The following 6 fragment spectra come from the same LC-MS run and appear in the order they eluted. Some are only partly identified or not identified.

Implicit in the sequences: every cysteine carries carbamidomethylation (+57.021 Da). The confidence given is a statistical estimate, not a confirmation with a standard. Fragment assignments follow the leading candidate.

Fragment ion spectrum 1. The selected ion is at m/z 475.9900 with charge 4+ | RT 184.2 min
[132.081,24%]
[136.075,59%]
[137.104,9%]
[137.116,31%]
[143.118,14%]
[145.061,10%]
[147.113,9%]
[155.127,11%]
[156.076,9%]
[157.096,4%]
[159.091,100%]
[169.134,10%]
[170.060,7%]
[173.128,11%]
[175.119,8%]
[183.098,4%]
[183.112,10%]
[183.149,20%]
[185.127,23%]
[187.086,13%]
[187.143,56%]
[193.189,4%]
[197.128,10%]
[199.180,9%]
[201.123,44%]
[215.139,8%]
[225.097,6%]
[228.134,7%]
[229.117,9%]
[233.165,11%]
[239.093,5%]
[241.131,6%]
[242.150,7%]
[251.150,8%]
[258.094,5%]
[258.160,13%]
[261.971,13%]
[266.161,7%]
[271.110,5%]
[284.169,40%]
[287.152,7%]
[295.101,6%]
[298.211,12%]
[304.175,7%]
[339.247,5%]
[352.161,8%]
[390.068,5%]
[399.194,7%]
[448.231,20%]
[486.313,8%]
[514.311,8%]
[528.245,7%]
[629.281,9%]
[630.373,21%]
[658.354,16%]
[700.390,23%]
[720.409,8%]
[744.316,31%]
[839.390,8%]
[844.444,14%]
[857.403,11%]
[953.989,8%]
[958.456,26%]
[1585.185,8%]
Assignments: y1 +K 147.113, y2 +H 284.169, y3 +D 399.194, y4 +E 528.245, y5 +T 629.281, y6 +D 744.316, y7 +L 857.403, y8 +T 958.456, b2 +GS 145.061, b4 +FR 448.231, b6 +PI 658.354, b7 +W 844.444, y2-H2O 266.161, y7-H2O 839.390, a6 630.373, internal FRPI 514.311, immonium W 159.091
ID: GSFRPIWVTLDTEDHK
Match probability: 90%
Precursor error: -8.9 ppm
Share of listed intensity explained: 36%
Species: Homo sapiens
Residues the ladder does not order: G1-S2, F3-R4, P5-I6

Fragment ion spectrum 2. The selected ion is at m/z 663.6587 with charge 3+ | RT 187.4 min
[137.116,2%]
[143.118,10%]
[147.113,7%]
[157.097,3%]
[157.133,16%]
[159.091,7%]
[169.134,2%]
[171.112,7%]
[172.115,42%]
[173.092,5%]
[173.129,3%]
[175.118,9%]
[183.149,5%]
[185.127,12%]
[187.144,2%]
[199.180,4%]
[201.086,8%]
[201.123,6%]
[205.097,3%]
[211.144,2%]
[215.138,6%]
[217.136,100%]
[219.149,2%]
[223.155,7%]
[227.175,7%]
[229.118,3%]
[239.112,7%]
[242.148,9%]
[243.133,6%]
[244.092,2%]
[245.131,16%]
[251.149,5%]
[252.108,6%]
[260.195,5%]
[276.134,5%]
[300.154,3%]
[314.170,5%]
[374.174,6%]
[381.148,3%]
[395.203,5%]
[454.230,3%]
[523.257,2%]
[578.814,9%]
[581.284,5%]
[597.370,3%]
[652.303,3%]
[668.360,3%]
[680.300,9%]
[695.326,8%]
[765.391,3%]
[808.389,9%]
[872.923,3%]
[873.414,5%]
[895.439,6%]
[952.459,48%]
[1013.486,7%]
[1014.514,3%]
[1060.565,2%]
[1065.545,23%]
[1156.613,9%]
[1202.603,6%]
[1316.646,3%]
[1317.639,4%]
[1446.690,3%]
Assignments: y1 +R 175.118, y3 +GY 395.203, y4 +W 581.284, y5 +N 695.326, y7 +SL 895.439, y8 +G 952.459, y9 +I 1065.545, y10 +H 1202.603, y11 +N 1316.646, y15²⁺ 872.923, b2 +MI 245.131, b3 +E 374.174, a2 217.136, internal AV-CO 143.118, internal AV 171.112, internal EA-CO 173.092, internal SL-CO 173.129, internal EA 201.086, internal SL 201.123, internal IE-CO 215.138, internal HI-CO 223.155, internal VQ[+0.9840] 229.118, internal IE 243.133, internal Q[+0.9840]N 244.092, internal HI 251.149, internal NH 252.108, internal EAV 300.154, internal IEA 314.170, internal Q[+0.9840]NH 381.148, immonium W 159.091, y11 M+1 1317.639
ID: MIEAVQ[+0.9840]NHIGSLNWGYR
Match probability: 50%
Other candidates: MIEAVQN[+0.9840]HIGSLNWGYR (50%)
Species: Homo sapiens

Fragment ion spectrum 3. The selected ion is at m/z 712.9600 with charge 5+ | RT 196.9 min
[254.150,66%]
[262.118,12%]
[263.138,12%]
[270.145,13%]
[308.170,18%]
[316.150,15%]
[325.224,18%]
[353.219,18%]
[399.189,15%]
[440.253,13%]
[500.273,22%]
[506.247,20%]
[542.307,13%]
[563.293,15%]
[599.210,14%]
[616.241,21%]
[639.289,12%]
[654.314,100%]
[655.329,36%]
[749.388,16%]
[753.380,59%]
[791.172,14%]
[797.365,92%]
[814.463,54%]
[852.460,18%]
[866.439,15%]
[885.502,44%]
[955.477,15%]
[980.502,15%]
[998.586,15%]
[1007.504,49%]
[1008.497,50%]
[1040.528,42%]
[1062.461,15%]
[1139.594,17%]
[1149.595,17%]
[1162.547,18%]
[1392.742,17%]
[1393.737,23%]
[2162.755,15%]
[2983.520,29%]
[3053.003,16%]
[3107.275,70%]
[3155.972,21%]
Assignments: y6 654.314, y7 +V 753.380, y8 +V 852.460, y10 +ST 1040.528, y11 +V 1139.594, y14 +PGV 1392.742, b4 506.247, b6 +YQ 797.365, b6²⁺ 399.189, b8 +PL 1007.504, internal VPG 254.150, internal VPGV 353.219, internal PGMSEN 616.241, y14 M+1 1393.737
ID: RPHDYQPLPGMSENPSVYVPGVVSTVVPDSAHK at M+1
Match probability: 90%
Share of listed intensity explained: 46%
Species: Homo sapiens
Residues the ladder does not order: R1-D4, Y5-Q6, P7-L8, P9-V19, P20-V22, S24-T25, P28-K33

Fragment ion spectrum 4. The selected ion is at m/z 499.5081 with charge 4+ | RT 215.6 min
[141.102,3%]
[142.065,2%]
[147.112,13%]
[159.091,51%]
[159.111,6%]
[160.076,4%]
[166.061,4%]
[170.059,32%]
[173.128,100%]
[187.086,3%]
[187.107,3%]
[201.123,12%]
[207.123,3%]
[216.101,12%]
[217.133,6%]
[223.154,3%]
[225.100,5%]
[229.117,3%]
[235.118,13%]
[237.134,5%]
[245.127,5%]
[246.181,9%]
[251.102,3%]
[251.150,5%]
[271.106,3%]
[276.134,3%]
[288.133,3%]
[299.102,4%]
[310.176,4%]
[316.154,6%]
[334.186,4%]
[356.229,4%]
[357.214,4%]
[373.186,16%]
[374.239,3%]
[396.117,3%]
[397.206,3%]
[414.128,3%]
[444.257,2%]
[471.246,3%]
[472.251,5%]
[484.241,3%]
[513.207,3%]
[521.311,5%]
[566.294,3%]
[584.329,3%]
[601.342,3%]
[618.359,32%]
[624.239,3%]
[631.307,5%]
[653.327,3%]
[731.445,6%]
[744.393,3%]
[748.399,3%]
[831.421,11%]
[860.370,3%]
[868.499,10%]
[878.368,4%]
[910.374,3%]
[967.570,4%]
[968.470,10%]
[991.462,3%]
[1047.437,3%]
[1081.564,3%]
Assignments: y1 +K 147.112, y2 +V 246.181, y3 +Q 374.239, y4 +F 521.311, y5 +P 618.359, y6 +L 731.445, y7 +H 868.499, y8 +V 967.570, y10²⁺ +PH 601.342, b2 +SL 201.123, y3-H2O 356.229, y3-NH3 357.214, a2 173.128, internal PH-CO 207.123, internal PF-CO 217.133, internal HL-CO 223.154, internal PH 235.118, internal HV 237.134, internal PF 245.127, internal HL 251.150, internal FQ 276.134, internal PHV 334.186, internal PFQ 373.186, internal PHVH 471.246, internal PFQV 472.251, internal DYPH 513.207, internal PHVHL 584.329, immonium W 159.091
ID: SLWEDYPHVHLPFQVK
Match probability: 99%
Precursor error: -0.9 ppm
Share of listed intensity explained: 66%
Species: Homo sapiens
Residues the ladder does not order: S1-L2, W3-Y6, P7-H8

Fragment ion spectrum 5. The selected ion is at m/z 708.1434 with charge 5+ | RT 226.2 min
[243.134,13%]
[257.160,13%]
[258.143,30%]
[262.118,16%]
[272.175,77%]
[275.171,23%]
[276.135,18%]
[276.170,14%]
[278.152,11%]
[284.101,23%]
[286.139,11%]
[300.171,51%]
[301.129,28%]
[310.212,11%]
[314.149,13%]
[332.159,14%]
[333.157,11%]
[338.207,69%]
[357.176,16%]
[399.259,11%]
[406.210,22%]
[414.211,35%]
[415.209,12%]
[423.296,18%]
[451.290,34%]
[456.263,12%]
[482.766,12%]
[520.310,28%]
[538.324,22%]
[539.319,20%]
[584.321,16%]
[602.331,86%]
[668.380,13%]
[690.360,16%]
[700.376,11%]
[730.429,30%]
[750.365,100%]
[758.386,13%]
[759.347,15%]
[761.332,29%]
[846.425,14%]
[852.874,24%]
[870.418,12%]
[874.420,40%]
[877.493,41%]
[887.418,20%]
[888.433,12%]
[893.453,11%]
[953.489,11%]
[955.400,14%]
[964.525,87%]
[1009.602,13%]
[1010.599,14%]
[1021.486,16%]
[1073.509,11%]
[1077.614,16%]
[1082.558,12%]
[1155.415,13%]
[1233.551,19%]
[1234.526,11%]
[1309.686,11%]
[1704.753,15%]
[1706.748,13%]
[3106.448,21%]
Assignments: y6 750.365, y7 +H 887.418, y8 +W 1073.509, y9 +C 1233.551, y14 1704.753, y14²⁺ 852.874, y17²⁺ +LHS 1021.486, b2 +IW 300.171, b3 +N 414.211, y2-H2O 276.170, y27-NH3 3106.448, a2 272.175, internal EGV 286.139, internal NLE 357.176
ID: IWNLEGVQTAHFVLHSPGMSVCWHPEETFK
Match probability: 90%
Precursor error: +0.0 ppm
Share of listed intensity explained: 29%
Species: Homo sapiens
Residues the ladder does not order: I1-W2, L4-V13, L14-S16, P17-V21, P25-K30

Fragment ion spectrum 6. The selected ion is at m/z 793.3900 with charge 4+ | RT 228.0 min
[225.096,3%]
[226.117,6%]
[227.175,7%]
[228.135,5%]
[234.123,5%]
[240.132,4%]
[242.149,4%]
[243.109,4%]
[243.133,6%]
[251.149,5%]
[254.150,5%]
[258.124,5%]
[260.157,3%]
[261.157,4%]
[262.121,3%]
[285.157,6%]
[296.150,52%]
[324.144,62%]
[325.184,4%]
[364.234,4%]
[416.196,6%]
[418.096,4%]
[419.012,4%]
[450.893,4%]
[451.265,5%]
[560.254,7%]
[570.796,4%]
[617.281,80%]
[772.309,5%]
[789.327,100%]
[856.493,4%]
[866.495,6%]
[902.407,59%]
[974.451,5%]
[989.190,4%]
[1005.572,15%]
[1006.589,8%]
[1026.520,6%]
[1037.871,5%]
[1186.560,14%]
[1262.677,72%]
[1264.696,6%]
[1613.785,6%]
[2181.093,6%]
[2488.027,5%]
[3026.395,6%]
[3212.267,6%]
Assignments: y4 560.254, y5 +G 617.281, y7 +GD 789.327, y8 +I 902.407, b2 +LL 227.175, b3 +H 364.234, b4 +S 451.265, b14 1613.785, y7-NH3 772.309, internal HS 225.096, internal PQ 226.117, internal NI 228.135, internal ALG 242.149, internal QN 243.109, internal LH 251.149, internal WA 258.124, internal LGN 285.157
ID: LLHSPHQNVCEQAVWALGNIIGDGPQCR at M+1
Match probability: 90%
Share of listed intensity explained: 48%
Species: Homo sapiens
Residues the ladder does not order: P5-V14, W15-I20, G22-D23, P25-R28

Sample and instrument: In terms of species, the sample is from Homo sapiens. Protease: trypsin. Fragmentation used: HCD.